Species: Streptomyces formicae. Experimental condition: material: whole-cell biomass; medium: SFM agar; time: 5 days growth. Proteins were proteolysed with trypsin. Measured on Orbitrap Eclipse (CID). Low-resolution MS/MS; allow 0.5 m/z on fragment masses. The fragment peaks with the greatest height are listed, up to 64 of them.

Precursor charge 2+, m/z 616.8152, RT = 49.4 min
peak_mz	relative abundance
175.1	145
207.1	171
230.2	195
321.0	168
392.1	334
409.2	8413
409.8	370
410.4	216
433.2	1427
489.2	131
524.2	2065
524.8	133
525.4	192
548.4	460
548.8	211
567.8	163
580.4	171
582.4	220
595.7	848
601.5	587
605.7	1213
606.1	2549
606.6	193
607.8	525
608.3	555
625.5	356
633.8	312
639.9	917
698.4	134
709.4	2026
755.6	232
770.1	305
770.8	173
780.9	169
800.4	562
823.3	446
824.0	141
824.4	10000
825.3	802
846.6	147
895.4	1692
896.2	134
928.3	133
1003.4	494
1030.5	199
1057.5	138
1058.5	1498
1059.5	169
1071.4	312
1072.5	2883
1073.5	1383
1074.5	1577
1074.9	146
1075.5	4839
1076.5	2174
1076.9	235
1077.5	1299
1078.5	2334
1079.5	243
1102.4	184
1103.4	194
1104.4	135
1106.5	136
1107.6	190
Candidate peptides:
1) (tmtpro)-QFEDAYR, 0.99
Calculated mass: 1231.6158 Da
Matched intensity: 48%
Protein: Putative membrane protein (KY5_2011c, A0A291Q5N9)
Protein positions: 107-113
Organism: Streptomyces formicae
Observed mass: 1231.616 Da
Order not fixed by the main ion series: F2-E3
Assignments: y1+ at 175.1; y3+ at 409.2; b1+ at 433.2; y4+ at 524.2; prec-H2O++ at 607.8; b3+ at 709.4; y6+ at 800.4; b4+ at 824.4; b4+ 13C at 825.3; b5+ at 895.4; b6+ at 1058.5; b6+ 13C at 1059.5